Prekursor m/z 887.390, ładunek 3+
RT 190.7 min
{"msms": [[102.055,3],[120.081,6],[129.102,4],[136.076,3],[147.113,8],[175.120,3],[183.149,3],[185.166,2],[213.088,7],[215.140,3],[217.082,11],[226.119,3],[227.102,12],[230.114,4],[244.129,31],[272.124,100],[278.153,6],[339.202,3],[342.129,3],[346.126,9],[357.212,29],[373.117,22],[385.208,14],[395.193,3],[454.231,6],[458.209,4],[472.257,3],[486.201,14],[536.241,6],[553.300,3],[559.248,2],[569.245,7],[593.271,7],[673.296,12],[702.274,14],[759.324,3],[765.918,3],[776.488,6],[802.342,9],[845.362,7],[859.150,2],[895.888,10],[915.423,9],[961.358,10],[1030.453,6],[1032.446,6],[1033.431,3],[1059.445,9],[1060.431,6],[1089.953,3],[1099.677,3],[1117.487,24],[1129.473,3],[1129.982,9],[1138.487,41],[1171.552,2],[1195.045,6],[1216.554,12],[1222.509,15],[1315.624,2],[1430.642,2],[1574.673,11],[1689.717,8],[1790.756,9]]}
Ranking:
  N(deam)GVLPDC(cam)LTDGSDVVSDLEHEEMK (prob. 0.90)
PTMs: deamidation on N1 and carbamidomethylation on C7; Monoisotopic mass: 2659.1629 Da; Backbone bonds with an ion: 18 of 23; Precursor neutral mass: 2659.148 Da
Ion assignments: 102.055: imm. E, 129.102: y1-H2O, 147.113: y1, 213.088: PD internal, 215.140: LT internal, 217.082: TD internal, 244.129: a3, 272.124: b3, 278.153: y2, 357.212: a4, 373.117: PDC(cam) internal, 385.208: b4, 458.209: y7²⁺, 486.201: LPDC(cam) internal, 536.241: y4, 559.248: y9²⁺, 673.296: y5, 702.274: PDC(cam)LTD internal, 802.342: y6, 845.362: y15²⁺, 895.888: y16²⁺, 915.423: y7, 1030.453: y8, 1032.446: y18²⁺, 1089.953: y19²⁺, 1117.487: y9, 1129.473: y20-H2O²⁺, 1129.982: y20-NH3²⁺, 1138.487: y20²⁺, 1195.045: y21²⁺, 1216.554: y10, 1315.624: y11, 1430.642: y12, 1574.673: y14, 1689.717: y15, 1790.756: y16

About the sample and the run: The sample derives from Homo sapiens. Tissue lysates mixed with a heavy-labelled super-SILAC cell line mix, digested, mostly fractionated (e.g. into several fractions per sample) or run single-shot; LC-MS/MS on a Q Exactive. Recorded for this sample: material: cell line. Enzyme used for proteolysis: trypsin. Note that fragmentation was by HCD.